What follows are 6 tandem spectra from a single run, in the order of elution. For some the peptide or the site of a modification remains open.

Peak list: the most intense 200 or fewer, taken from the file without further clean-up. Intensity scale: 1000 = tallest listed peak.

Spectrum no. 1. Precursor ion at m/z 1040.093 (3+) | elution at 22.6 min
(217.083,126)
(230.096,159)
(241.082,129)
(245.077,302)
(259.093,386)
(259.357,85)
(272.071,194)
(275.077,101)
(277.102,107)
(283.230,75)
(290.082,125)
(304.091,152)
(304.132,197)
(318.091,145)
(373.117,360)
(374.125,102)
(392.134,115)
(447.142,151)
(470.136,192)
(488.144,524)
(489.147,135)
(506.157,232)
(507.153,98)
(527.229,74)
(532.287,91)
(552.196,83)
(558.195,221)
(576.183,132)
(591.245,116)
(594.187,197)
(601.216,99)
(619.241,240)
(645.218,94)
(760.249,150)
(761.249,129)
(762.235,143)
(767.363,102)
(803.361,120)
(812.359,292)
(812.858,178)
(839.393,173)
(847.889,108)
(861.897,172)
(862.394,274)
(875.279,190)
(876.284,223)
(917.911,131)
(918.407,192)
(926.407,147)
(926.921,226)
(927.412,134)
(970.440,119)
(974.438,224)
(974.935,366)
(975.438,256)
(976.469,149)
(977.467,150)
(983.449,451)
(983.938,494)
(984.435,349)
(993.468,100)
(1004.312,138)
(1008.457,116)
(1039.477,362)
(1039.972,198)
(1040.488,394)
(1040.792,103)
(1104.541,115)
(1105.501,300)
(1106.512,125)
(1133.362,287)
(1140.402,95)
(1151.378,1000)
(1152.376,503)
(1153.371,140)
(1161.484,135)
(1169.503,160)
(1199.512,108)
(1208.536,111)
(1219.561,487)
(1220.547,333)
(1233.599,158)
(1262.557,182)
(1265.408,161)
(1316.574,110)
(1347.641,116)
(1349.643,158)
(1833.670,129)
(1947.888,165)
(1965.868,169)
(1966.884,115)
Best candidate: EC[Carbamidomethyl]TDIKPPTHVAC[Carbamidomethyl]NVENPC[Carbamidomethyl]DGQSDDEE as its M+2 isotope - high
Matched peaks:
- 1151.378: y10
- 488.144: b4-H2O
- 1152.376: y10 13C
- 983.449: b17++
- 259.093: y2-H2O
- 974.935: b17-NH3++
- 373.117: b3-H2O
- 245.077: internal DE
- 812.359: b14++
- 1133.362: y10-H2O
- 862.394: b15++ 13C
- 975.438: b17-NH3++ 13C
- 619.241: b5
- 506.157: b4
- 974.438: b17-H2O++
- 876.284: y8-H2O
- 558.195: internal PC[Carbamidomethyl]DGQ
- 594.187: y5
- 272.071: b2-H2O
- 918.407: b16-NH3++ 13C
- 812.858: b14++ 13C
- 861.897: b15++
- 1965.868: b17
- 1947.888: b17-H2O
- 1265.408: y11
- 1169.503: b20++
- 1349.643: b12
- 926.407: b16++
- 318.091: internal SDD
- 762.235: y7-NH3
- 1153.371: y10 13C2
- 489.147: y4-H2O
- 576.183: y5-H2O
- 917.911: b16-NH3++
- 217.083: internal TD
- 290.082: b2
- 803.361: b14-H2O++
- 591.245: a5
- 1966.884: b17 13C
- 392.134: y3
- 277.102: y2
- 275.077: internal C[Carbamidomethyl]N
- 601.216: b5-H2O
- 507.153: y4
- 532.287: internal PPTHV

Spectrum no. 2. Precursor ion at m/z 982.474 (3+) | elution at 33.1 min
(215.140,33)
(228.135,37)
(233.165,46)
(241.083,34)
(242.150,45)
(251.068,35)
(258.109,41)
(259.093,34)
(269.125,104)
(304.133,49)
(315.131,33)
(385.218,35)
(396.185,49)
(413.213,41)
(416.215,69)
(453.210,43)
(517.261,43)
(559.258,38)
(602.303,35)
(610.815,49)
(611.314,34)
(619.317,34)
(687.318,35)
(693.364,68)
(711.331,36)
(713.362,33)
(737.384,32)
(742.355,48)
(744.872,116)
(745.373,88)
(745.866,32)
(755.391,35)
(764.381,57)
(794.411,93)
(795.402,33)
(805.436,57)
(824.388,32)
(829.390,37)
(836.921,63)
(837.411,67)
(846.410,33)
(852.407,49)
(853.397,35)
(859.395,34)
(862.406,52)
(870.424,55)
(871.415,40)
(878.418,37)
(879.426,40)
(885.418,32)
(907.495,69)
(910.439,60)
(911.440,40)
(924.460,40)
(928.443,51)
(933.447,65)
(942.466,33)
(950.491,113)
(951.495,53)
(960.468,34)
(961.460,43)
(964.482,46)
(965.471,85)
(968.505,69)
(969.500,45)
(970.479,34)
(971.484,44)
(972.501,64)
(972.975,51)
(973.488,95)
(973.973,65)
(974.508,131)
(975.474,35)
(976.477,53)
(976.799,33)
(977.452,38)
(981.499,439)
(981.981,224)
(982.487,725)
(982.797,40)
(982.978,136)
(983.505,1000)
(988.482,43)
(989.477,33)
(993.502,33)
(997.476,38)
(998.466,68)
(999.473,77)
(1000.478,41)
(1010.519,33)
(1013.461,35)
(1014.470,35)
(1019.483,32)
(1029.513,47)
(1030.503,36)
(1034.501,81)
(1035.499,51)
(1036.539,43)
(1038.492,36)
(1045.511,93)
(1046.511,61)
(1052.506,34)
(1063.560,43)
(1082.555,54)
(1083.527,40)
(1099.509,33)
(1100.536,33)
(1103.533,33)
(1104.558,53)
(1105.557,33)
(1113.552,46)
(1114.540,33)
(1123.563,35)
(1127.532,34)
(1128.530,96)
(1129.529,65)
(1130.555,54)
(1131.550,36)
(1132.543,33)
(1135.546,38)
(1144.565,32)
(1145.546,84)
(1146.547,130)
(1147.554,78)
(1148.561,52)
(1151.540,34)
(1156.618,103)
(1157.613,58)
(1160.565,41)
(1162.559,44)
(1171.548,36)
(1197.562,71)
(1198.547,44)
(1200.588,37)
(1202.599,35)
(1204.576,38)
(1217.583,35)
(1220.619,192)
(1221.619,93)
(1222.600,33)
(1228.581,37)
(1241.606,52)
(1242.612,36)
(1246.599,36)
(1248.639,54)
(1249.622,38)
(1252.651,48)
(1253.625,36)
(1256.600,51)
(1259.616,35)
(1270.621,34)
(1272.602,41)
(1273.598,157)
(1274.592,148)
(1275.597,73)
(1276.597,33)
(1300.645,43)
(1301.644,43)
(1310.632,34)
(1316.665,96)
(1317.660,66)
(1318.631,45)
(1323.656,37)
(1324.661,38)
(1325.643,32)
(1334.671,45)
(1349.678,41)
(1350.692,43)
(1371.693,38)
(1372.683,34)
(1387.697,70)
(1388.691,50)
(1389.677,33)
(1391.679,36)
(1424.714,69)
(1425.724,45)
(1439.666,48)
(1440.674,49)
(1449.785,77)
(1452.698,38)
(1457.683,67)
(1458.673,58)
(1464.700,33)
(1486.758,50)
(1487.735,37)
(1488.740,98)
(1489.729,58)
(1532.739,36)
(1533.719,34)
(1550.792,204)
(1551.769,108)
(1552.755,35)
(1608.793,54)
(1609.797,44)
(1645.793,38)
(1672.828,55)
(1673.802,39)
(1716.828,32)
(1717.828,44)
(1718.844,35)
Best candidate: FLNN[Deamidated]GHSVQFQPSPGNPSELTGGM[Oxidation]LTAK - medium; or FLN[Deamidated]NGHSVQFQPSPGNPSELTGGM[Oxidation]LTAK - very low
Same sequence; the site is what is uncertain.
Matched peaks, taking the likeliest candidate:
- 1220.619: y12
- 1273.598: b11
- 1274.592: b11 13C
- 1146.547: b22-H2O++
- 744.872: y15++
- 269.125: internal PGN
- 1156.618: y12-CH4SO
- 1488.740: y15
- 1128.530: b10-NH3
- 1316.665: y13-H2O
- 794.411: y8
- 1221.619: y12 13C
- 745.373: y15++ 13C
- 965.471: y19-H2O++
- 1145.546: b10
- 999.473: b9 13C
- 1275.597: b11 13C2
- 907.495: y9
- 998.466: b9
- 693.364: y7
- 1457.683: b13
- 1317.660: y13-H2O 13C
- 1129.529: b10-NH3 13C
- 836.921: y17++
- 1157.613: y12-CH4SO 13C
- 1672.828: y17
- 870.424: b8
- 976.477: prec-H2O+++
- 1440.674: b13-NH3
- 610.815: y12++
- 852.407: b8-H2O
- 1439.666: b13-H2O
- 1029.513: y20-H2O++
- 233.165: a2
- 1334.671: y13
- 1036.539: y10
- 453.210: internal PSPGN
- 1000.478: b9 13C2
- 1391.679: y14
- 1123.563: y11
- 1202.599: y12-H2O
- 602.303: y12-NH3++
- 853.397: b8-NH3
- 1127.532: b10-H2O
- 611.314: y12++ 13C
- 619.317: y6-NH3
- 970.479: a9
- 976.799: prec-NH3+++
- 1276.597: b11 13C3

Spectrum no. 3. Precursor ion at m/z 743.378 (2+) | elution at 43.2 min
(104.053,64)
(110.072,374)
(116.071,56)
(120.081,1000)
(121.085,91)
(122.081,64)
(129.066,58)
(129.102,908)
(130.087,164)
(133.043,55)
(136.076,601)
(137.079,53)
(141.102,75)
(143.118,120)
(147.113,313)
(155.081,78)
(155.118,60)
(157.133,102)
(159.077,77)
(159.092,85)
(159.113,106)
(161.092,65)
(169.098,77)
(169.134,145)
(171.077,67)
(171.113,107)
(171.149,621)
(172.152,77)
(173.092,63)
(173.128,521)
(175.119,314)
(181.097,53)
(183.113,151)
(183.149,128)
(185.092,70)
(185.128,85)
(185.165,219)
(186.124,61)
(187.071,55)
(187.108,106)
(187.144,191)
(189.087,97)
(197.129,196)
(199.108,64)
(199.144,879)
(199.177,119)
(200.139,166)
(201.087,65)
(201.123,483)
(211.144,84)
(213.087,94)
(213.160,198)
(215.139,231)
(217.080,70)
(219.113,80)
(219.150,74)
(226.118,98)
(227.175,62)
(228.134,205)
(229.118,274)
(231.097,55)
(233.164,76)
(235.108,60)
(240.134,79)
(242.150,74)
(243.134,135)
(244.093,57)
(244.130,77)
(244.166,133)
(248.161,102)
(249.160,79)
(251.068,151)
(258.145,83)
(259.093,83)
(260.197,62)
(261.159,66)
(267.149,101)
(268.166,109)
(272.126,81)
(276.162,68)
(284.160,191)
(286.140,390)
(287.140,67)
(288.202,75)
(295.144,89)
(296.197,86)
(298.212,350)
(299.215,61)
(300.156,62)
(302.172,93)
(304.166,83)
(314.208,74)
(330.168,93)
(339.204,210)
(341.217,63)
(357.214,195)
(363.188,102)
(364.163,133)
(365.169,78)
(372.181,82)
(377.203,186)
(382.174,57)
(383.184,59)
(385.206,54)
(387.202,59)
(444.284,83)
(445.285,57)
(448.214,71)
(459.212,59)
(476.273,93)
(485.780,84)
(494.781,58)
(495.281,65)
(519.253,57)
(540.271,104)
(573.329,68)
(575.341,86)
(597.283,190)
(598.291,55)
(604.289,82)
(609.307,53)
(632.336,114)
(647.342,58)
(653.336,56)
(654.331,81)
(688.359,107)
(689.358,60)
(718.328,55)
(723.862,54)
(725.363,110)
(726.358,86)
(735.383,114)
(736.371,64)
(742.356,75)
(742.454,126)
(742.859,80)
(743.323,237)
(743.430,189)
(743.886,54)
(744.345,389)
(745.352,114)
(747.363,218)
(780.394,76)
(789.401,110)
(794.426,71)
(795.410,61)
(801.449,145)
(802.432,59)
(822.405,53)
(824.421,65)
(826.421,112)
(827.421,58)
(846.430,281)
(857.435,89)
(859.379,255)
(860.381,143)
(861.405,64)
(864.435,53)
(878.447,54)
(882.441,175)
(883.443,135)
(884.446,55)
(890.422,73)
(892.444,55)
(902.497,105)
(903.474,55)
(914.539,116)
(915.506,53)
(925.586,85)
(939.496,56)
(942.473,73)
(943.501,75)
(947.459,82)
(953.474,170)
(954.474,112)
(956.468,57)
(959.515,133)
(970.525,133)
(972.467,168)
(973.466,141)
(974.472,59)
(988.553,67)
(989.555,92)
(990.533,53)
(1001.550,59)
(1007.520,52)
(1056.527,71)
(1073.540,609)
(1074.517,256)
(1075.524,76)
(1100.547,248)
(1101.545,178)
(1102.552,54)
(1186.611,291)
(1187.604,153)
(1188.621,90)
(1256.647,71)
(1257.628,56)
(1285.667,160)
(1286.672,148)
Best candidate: LDGVFAFC[Carbamidomethyl]VIDTK as its M+1 isotope - high
Matched peaks:
- 120.081: F immonium
- 129.102: y1-H2O
- 201.123: a2
- 286.140: b3
- 147.113: y1
- 229.118: b2
- 1100.547: y9
- 357.214: a4
- 1101.545: y9 13C
- 882.441: y7
- 953.474: y8
- 130.087: y1-NH3
- 883.443: y7 13C
- 954.474: y8 13C
- 248.161: y2
- 363.188: y3
- 476.273: y4
- 330.168: internal IDT
- 121.085: F immonium 13C
- 575.341: y5
- 304.166: internal GVF
- 258.145: a3
- 272.126: internal DGV
- 1256.647: y11
- 133.043: C(cam) immonium
- 884.446: y7 13C2
- 1102.552: y9 13C2
- 385.206: b4
- 864.435: y7-H2O

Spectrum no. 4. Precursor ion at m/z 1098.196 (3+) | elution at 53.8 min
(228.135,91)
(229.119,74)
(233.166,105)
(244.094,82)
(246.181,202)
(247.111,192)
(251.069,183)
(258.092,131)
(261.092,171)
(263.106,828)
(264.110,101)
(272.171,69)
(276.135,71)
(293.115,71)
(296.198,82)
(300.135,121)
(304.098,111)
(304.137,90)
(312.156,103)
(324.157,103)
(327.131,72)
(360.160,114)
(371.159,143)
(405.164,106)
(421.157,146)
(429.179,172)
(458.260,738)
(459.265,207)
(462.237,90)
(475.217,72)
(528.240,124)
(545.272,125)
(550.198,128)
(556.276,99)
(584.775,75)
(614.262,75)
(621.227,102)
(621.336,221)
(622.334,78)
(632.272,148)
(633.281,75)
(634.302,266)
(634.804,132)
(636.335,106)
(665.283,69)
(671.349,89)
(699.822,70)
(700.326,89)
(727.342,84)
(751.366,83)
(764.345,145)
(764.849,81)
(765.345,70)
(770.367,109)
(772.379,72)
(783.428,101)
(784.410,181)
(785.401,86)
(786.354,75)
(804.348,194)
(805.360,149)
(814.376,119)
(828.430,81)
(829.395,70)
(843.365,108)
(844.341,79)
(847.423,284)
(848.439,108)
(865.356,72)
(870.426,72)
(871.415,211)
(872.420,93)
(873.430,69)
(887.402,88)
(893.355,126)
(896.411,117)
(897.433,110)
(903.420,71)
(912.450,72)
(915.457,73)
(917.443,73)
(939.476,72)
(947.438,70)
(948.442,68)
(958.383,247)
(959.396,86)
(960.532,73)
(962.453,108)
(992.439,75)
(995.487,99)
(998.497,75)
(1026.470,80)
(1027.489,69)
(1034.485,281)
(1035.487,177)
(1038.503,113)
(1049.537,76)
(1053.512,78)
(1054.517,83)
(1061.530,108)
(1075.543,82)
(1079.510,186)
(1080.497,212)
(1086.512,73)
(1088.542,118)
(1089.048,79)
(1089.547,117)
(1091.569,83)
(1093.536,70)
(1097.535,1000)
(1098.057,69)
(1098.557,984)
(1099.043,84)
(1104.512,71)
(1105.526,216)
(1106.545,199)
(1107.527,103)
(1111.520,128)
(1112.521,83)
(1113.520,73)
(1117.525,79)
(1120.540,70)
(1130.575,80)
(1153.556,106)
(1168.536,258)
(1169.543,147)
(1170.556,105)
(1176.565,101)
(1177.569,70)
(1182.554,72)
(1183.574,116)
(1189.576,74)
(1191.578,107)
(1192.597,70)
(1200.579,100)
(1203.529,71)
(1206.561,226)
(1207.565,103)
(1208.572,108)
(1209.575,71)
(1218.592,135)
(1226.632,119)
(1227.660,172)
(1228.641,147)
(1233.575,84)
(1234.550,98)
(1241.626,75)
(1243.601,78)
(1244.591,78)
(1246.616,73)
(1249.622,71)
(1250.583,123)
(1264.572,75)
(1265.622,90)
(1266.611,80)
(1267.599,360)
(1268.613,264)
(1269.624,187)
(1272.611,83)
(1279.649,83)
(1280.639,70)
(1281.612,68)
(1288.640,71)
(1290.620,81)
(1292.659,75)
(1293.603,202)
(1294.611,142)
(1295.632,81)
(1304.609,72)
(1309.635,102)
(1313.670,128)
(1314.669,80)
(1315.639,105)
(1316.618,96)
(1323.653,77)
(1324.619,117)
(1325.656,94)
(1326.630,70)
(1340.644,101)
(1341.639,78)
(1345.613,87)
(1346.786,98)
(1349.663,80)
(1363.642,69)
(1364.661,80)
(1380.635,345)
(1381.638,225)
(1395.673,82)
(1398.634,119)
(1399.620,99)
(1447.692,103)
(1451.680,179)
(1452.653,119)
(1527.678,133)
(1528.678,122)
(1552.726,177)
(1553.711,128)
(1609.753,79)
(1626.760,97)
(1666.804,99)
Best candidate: GVGMTADPDNPLVMEVLTASSTAYSYYPDVK as its M+1 isotope - fairly high
Matched peaks:
- 458.260: y4
- 1267.599: b13
- 1380.635: y12
- 1034.485: y8
- 1268.613: b13 13C
- 1168.536: b12
- 958.383: b10
- 1206.561: y10
- 1381.638: y12 13C
- 621.336: y5
- 1105.526: y9
- 871.415: y7
- 459.265: y4 13C
- 246.181: y2
- 1293.603: y11
- 1269.624: b13 13C2
- 1451.680: y13
- 1035.487: y8 13C
- 1552.726: y14
- 632.272: b7
- 1169.543: b12 13C
- 1294.611: y11 13C
- 1527.678: b15
- 1250.583: b13-NH3
- 1528.678: b15 13C
- 1398.634: b14
- 360.160: internal VME
- 1208.572: y10 13C2
- 636.335: internal PDNPLV
- 1170.556: b12 13C2
- 312.156: internal PDV
- 1207.565: y10 13C
- 1626.760: b16
- 872.420: y7 13C
- 844.341: b9
- 1609.753: b16-NH3
- 1053.512: y19-H2O++
- 622.334: y5 13C
- 633.281: b7 13C
- 614.262: b7-H2O
- 327.131: internal PDN
- 475.217: internal YPDV
- 1209.575: y10 13C3
- 873.430: y7 13C2

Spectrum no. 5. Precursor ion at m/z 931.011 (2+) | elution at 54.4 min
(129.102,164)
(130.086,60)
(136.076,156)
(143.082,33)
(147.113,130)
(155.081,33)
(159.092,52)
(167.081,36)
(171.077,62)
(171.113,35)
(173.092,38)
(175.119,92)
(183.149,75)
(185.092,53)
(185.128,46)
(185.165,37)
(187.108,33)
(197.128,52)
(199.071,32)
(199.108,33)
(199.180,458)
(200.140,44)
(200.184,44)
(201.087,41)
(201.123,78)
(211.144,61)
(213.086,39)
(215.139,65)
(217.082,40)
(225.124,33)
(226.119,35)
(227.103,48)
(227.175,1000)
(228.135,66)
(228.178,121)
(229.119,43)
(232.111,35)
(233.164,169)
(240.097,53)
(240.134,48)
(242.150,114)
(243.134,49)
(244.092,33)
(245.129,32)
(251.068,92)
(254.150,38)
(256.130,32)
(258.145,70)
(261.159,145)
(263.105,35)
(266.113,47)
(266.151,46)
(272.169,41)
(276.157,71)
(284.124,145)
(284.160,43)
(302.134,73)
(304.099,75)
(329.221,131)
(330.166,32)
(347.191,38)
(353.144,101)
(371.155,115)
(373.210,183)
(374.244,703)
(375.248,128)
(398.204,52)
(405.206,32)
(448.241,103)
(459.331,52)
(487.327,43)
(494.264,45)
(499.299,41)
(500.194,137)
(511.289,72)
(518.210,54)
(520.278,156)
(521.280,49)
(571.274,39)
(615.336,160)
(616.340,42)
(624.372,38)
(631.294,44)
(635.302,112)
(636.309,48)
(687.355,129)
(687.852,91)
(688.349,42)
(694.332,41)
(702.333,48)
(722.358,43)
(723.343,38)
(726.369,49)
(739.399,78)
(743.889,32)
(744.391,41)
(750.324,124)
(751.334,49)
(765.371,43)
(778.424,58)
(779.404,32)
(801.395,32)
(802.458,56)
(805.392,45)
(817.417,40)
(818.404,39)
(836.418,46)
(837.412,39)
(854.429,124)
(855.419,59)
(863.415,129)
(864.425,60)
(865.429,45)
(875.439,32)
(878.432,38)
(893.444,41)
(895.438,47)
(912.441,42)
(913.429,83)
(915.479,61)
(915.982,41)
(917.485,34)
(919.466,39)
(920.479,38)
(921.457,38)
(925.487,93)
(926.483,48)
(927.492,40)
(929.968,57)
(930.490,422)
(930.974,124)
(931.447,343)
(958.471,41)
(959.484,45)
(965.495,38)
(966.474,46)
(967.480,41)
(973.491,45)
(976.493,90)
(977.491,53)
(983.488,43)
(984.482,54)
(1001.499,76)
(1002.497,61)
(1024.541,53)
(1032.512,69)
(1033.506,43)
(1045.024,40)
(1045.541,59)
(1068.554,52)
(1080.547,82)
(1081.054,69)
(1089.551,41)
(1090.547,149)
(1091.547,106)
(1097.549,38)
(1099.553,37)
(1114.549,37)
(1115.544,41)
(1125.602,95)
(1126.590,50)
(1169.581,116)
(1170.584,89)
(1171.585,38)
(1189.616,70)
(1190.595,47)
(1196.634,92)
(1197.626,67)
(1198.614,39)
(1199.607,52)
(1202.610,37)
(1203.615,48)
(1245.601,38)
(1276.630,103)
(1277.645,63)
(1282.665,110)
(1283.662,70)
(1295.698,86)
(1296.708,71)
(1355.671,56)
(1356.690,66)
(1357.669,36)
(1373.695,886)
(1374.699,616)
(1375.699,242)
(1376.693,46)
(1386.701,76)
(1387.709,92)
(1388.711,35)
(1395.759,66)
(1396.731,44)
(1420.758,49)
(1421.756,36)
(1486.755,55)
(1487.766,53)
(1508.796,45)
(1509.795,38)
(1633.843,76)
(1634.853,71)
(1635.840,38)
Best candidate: IIFLPSVNLLDDFPEK as its M+1 isotope - high
Matched peaks:
- 227.175: b2
- 1373.695: y12
- 374.244: b3
- 1374.699: y12 13C
- 199.180: a2
- 1375.699: y12 13C2
- 373.210: y3
- 233.164: internal IF-CO
- 129.102: y1-H2O
- 520.278: y4
- 1090.547: y9
- 261.159: internal IF
- 147.113: y1
- 863.415: y7
- 687.355: y12++
- 375.248: b3 13C
- 750.324: y6
- 228.178: b2 13C
- 635.302: y5
- 1091.547: y9 13C
- 1276.630: y11
- 687.852: y12++ 13C
- 976.493: y8
- 201.123: internal LD-CO
- 1633.843: y14
- 183.149: internal LP-CO
- 511.289: internal PSVNL
- 1634.853: y14 13C
- 276.157: y2
- 258.145: y2-H2O
- 1189.616: y10
- 228.135: internal NL
- 1356.690: y12-NH3
- 211.144: internal LP
- 864.425: y7 13C
- 130.086: y1-NH3
- 1355.671: y12-H2O
- 1486.755: y13
- 977.491: y8 13C
- 1487.766: y13 13C
- 185.092: internal PS
- 459.331: a4
- 398.204: internal PSVN
- 521.280: y4 13C
- 751.334: y6 13C
- 636.309: y5 13C
- 227.103: internal PE
- 1376.693: y12 13C3
- 266.151: internal PSV-H2O
- 959.484: y8-NH3
- 865.429: y7 13C2
- 200.184: a2 13C
- 200.140: internal NL-CO
- 229.119: internal LD
- 284.160: internal PSV
- 487.327: b4
- 688.349: y12++ 13C2
- 744.391: y13++ 13C
- 958.471: y8-H2O
- 817.417: y14++
- 624.372: internal PSVNLL
- 167.081: internal PS-H2O
- 263.105: internal DF
- 187.108: internal SV
- 199.108: internal PE-CO
- 245.129: internal FP
- 743.889: y13++

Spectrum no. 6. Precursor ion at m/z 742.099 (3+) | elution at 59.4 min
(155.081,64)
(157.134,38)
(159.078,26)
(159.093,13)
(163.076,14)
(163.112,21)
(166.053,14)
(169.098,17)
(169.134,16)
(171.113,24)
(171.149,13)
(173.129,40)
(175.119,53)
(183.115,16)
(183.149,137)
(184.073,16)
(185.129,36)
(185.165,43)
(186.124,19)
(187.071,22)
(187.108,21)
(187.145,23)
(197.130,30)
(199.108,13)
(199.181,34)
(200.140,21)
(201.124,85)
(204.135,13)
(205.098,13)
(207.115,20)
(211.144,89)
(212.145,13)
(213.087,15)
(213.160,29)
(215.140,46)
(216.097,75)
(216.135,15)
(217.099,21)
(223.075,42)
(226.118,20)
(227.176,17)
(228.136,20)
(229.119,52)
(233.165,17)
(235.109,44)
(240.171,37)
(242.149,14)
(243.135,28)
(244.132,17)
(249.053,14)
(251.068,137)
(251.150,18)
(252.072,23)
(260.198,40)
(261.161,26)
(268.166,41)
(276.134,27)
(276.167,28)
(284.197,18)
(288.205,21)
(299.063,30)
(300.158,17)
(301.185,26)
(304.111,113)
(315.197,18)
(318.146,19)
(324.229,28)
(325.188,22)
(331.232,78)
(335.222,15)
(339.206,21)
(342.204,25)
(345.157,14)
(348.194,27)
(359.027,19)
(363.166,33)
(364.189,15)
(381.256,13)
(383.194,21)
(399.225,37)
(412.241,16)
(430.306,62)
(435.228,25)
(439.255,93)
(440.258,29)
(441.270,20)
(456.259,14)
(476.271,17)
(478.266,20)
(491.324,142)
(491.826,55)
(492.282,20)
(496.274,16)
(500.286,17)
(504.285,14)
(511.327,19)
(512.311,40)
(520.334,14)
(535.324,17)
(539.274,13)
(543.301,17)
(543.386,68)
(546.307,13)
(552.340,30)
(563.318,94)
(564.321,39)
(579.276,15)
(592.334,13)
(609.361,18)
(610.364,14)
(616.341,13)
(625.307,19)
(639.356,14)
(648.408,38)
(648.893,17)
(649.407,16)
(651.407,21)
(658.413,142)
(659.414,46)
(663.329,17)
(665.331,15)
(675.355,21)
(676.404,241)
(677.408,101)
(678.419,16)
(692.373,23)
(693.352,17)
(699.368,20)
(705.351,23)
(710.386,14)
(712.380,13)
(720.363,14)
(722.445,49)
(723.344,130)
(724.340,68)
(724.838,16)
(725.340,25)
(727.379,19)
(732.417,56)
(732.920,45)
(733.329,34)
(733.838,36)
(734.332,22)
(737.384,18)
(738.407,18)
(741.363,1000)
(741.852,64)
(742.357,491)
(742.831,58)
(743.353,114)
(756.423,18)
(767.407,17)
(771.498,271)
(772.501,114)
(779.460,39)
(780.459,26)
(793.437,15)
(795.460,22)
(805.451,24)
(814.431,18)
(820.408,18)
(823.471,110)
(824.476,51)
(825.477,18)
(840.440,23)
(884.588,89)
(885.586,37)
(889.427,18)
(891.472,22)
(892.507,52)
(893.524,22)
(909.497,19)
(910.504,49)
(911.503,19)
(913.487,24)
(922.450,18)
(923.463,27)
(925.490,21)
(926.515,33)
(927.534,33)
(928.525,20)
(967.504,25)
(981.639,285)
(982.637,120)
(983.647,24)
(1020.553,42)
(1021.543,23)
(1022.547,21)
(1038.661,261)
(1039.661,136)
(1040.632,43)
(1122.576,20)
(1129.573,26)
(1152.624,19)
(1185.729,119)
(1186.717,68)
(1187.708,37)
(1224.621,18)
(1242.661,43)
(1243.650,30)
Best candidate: KSLYAIFSQFGPILDIVALK as its M+1 isotope - high
Matched peaks:
- 981.639: y9
- 771.498: y7
- 1038.661: y10
- 676.404: b6
- 491.324: y9++
- 658.413: y6
- 183.149: internal PI-CO
- 1039.661: y10 13C
- 982.637: y9 13C
- 1185.729: y11
- 772.501: y7 13C
- 823.471: b7
- 677.408: b6 13C
- 563.318: b5
- 439.255: internal PILD
- 884.588: y8
- 211.144: internal PI
- 201.124: internal SL
- 331.232: y3
- 216.097: internal SQ
- 543.386: y5
- 155.081: internal GP
- 430.306: y4
- 491.826: y9++ 13C
- 892.507: b8-H2O
- 229.119: internal LD
- 824.476: b7 13C
- 910.504: b8
- 659.414: y6 13C
- 235.109: internal YA
- 1242.661: b11
- 185.165: internal IV-CO
- 1020.553: b9-H2O
- 268.166: internal GPI
- 173.129: internal SL-CO
- 260.198: y2
- 564.321: b5 13C
- 157.134: internal AI-CO
- 648.408: a6
- 399.225: internal DIVA
- 885.586: y8 13C
- 185.129: internal AI
- 199.181: internal IL-CO
- 363.166: internal FSQ
- 552.340: internal PILDI
- 213.160: internal IV
- 440.258: internal PILD 13C
- 324.229: internal PIL
- 348.194: internal LYA
- 276.134: internal QF
- 261.161: internal IF
- 342.204: internal ILD
- 983.647: y9 13C2
- 805.451: b7-H2O
- 171.113: internal VA
- 1021.543: b9-NH3
- 651.407: internal PILDIV
- 1022.547: b9-NH3 13C
- 217.099: internal SQ 13C
- 207.115: internal YA-CO
- 492.282: b4
- 441.270: internal LDIV
- 511.327: y10-NH3++
- 911.503: b8 13C
- 1224.621: b11-H2O
- 825.477: b7 13C2
- 284.197: internal IVA
- 227.176: internal IL
- 535.324: a5
- 648.893: y12-NH3++
- 233.165: internal IF-CO
- 412.241: b7++
- 649.407: a6 13C
- 364.189: internal SLY
- 216.135: b2
- 345.157: internal FSQ-H2O
- 199.108: b2-NH3
- 205.098: internal FG

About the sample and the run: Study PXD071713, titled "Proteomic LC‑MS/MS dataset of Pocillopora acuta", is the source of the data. The origin of the sample is Pocillopora acuta. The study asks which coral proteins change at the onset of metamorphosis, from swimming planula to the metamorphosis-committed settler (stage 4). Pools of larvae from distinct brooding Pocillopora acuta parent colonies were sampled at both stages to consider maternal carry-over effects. Conditions of this sample: material: whole larvae (pool of 10); time: planula larva. Proteolytic enzyme: trypsin. Acquisition details: instrument Q Exactive HF, fragmentation HCD.